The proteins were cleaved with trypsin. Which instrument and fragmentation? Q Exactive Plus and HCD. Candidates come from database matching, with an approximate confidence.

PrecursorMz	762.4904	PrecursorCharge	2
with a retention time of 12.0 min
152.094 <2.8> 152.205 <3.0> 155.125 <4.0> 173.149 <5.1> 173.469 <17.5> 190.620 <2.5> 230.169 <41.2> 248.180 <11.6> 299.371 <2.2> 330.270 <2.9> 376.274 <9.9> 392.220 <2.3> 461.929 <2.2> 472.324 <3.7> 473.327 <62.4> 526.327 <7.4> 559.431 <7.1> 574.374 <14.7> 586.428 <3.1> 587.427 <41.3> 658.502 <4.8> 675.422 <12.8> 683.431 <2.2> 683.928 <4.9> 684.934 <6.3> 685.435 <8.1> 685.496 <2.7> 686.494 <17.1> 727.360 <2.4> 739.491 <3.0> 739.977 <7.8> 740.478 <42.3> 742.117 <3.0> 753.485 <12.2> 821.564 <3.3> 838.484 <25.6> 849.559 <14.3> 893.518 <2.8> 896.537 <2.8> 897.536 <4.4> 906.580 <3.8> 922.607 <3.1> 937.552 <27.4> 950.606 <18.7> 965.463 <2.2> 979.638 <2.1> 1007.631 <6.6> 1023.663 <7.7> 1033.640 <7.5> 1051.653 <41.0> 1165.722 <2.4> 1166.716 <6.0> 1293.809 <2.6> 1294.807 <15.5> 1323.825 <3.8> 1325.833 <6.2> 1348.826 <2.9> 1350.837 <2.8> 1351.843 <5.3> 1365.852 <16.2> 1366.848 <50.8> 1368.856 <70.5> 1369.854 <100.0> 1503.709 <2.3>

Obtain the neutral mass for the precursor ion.
With 1.00728 as the proton mass, (m/z − 1.00728) × 2 = 1522.966 Da.

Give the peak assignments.
376.274 y1 +K(tmt) | 473.327 y2 +P | 574.374 y3 +T | 675.422 y4 +T | 838.484 y5 +Y | 937.552 y6 +V | 587.427 b1 +(tmt)-K(tmt) | 686.494 b2 +V | 849.559 b3 +Y | 950.606 b4 +T | 1051.653 b5 +T | 526.327 b5^2 | 1033.640 b5-18 | 559.431 a1 | 658.502 a2 | 821.564 a3 | 922.607 a4 | 1023.663 a5 | 753.485 precursor-18^2 | 230.169 intact tag

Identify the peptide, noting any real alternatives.
(tmt)-K(tmt)VYTTPK(tmt)
Confidence in the match: 0.99